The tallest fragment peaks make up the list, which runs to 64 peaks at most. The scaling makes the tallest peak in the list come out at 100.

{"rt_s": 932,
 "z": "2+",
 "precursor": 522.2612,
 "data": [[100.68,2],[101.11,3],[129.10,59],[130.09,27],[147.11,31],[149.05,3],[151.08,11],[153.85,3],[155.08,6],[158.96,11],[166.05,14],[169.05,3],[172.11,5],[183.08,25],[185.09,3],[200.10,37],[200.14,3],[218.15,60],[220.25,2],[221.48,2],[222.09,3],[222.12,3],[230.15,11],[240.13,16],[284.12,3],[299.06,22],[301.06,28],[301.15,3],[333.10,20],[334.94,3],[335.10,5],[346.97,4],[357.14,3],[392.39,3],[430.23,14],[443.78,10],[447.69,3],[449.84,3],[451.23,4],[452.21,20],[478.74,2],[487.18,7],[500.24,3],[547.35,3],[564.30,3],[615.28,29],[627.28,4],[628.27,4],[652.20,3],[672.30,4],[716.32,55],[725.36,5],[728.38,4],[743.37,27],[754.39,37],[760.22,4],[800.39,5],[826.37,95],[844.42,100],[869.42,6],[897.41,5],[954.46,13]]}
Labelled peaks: {"y1": 147.11, "y2": 218.15, "y4": 452.21, "y5": 615.28, "y6": 743.37, "y7": 844.42, "b2": 200.10, "b3": 301.15, "b7": 826.37, "b8": 897.41, "y1-H2O": 129.10, "y1-NH3": 130.09, "y2-H2O": 200.14, "y6-H2O": 725.36, "y8-H2O": 954.46, "b2-NH3": 183.08, "b3-NH3": 284.12, "a2": 172.11, "a8": 869.42, "internal TK": 230.15, "K immonium": 101.11}
Proposed peptide: AQTKYPDAK plus a sodium ion in place of a proton (+21.982 Da), site not determined (90%)
Protein: ABC transporter substrate-binding protein PnrA-like domain-containing protein (HMPREF9195_00118, A0AA87THL6); Protein positions: 113-121

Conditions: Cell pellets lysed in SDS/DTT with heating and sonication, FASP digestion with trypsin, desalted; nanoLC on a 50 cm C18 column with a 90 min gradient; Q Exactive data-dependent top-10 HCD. Sample details: material: cell pellet. Digestion of the proteins employed trypsin. Acquisition instrument: Q Exactive.